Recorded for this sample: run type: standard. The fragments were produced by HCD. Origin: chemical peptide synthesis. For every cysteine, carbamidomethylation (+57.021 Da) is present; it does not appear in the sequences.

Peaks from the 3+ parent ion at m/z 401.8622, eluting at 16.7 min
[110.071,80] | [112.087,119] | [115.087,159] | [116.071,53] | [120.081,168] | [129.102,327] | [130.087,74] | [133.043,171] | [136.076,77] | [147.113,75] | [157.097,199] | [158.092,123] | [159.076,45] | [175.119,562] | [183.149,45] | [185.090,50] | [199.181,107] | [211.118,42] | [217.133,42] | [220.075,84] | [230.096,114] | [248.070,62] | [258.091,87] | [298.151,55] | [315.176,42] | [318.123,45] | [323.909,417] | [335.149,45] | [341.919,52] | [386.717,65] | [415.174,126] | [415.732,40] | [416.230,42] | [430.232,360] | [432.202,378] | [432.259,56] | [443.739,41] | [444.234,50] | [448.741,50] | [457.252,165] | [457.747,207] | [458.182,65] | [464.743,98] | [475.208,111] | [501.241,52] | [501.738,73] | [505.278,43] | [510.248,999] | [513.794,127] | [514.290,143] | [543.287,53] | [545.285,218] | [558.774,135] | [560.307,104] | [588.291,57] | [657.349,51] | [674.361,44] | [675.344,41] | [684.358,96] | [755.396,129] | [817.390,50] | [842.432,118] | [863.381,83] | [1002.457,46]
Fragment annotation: 112.087 is Imm-R-NH3, 133.043 is Imm-C(cam), 157.097 is a2, 158.092 is y1-NH3, 159.076 is int. SA, 175.119 is y1, 185.090 is b2, 220.075 is int. CS-CO, 230.096 is int. PC-CO, 248.070 is int. CS, 258.091 is int. PC, 315.176 is int. SAR, 318.123 is y2-NH3, 335.149 is y2, 386.717 is y6++, 415.174 is y3-NH3, 430.232 is y7++, 432.202 is y3, 475.208 is int. CSAR, 501.241 is y8-H2O++, 501.738 is y8-NH3++, 510.248 is y8++, 545.285 is y4, 558.774 is y9++, 684.358 is y5-NH3, 755.396 is y6-NH3, 842.432 is y7-NH3, 1002.457 is y8-NH3
Leading candidate: SPCSARLPCR
ID confidence: 99%
Error: -0.1 ppm
Explained intensity: 58%
Bonds covered: 8 of 9
Neutral mass: 1202.565 Da
Residues the ladder does not order: A5-R6